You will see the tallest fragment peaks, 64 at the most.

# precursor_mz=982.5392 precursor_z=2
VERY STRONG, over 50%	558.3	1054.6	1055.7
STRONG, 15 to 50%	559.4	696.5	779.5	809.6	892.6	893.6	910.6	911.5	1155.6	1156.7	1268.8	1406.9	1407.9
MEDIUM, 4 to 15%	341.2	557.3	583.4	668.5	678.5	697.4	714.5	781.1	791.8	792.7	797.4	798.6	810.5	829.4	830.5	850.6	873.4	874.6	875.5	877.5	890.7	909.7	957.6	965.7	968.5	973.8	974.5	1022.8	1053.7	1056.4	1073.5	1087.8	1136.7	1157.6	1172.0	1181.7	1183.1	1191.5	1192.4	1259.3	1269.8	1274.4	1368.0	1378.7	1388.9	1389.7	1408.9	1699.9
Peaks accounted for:
558.3,y(6)
714.5,y(8)
829.4,y(9)
957.6,y(11)
1054.6,y(12)
1155.6,y(13)
1268.8,y(14)
696.5,b(7)
809.6,b(8)
910.6,b(9)
1406.9,b(15)
678.5,b(7)-18
892.6,b(9)-18
1388.9,b(15)-18
668.5,a(7)
973.8,precursor-18^2
559.4,y(6) 13C
810.5,b(8) 13C
893.6,b(9)-18 13C
911.5,b(9) 13C
1055.7,y(12) 13C
1156.7,y(13) 13C
1269.8,y(14) 13C
1407.9,b(15) 13C
Best match: LLGAELVLTPGADGVPGAN[Deamidated]AK, 80% / something unlisted, 20%
Precursor neutral mass: 1963.064 Da

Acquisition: The specimen is from Cutibacterium granulosum DSM 20700. Digestion: trypsin. Instrument: Orbitrap Fusion Lumos (fragmentation by CID). Expect fragment mass errors of up to 0.5 m/z.